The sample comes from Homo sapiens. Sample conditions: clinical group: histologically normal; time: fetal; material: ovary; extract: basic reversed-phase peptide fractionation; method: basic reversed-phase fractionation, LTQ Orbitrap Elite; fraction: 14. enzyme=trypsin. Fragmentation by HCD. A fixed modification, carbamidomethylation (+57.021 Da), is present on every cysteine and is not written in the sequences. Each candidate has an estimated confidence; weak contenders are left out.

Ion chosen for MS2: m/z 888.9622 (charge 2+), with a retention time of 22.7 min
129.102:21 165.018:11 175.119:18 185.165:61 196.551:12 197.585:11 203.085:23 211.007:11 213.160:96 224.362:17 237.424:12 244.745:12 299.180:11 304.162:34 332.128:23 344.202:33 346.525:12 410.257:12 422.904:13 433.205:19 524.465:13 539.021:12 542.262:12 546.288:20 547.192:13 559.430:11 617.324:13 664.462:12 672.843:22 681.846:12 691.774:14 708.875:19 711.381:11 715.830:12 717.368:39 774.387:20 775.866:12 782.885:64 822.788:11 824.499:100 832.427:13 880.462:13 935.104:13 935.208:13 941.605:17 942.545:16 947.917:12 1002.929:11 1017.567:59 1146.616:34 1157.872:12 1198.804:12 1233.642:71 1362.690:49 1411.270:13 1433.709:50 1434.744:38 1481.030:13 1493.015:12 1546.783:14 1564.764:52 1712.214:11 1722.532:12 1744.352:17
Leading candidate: LVMAESEKSQKLEER
Match confidence: 0.99
Modified residues: none | Calculated mass: 1775.9087 Da | Error: +0.6 ppm | Bond coverage: 11 of 14 | Taxon: Homo sapiens | Residues the ladder does not order: K8-K11
Peak annotations: y1 (175.12) | y2 (304.16) | y3 (433.21) | y4 (546.29) | y8 (1017.57) | y9 (1146.62) | y10 (1233.64) | y10^2+ (617.32) | y11 (1362.69) | y11^2+ (681.85) | y12 (1433.71) | y12^2+ (717.37) | y13 (1564.76) | y13^2+ (782.89) | y14^2+ (832.43) | b2 (213.16) | b3 (344.20) | y11-H2O^2+ (672.84) | a2 (185.17) | MA internal (203.09) | MAE internal (332.13)